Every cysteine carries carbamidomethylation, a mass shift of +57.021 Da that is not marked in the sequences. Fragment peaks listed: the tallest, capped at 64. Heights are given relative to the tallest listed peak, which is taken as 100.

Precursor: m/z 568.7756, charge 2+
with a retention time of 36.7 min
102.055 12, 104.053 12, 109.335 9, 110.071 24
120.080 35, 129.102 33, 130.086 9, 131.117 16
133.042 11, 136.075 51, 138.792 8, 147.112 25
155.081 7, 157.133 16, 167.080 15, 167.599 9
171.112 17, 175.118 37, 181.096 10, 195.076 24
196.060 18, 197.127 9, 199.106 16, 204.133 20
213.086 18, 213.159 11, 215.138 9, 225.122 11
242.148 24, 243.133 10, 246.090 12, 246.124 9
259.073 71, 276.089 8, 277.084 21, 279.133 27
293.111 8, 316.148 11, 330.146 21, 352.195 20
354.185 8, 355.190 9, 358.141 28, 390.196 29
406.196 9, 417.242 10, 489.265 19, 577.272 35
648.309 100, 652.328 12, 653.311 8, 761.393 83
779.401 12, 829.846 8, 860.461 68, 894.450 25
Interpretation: EM(ox)VLACLER (very strong)
Modified residues: oxidation on M2; Molecular formula: C46H81N13O16S2; Monoisotopic mass: 1135.5366 Da; Error: +0.1 ppm; Source protein: Uncharacterized protein LOC116306451 (LOC116306451, A0A6P8J2T4)
Fragment assignments: 102.055 a1, 104.053 imm(M), 133.042 imm(C(cam)), 175.118 y1, 213.086 b2-64, 213.159 int. VL, 215.138 int. LE-28, 225.122 int. LE-18, 243.133 int. LE, 259.073 b2-18, 277.084 b2, 316.148 y5-17^2, 358.141 b3-18, 417.242 y3, 577.272 y4, 648.309 y5, 761.393 y6, 860.461 y7

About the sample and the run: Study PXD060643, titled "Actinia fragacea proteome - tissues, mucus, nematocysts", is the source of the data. The material is from Actinia fragacea. Sample details: extract: SDT buffer protein extract, trypsin digest. Proteolysis: trypsin. Measured on Q Exactive HF.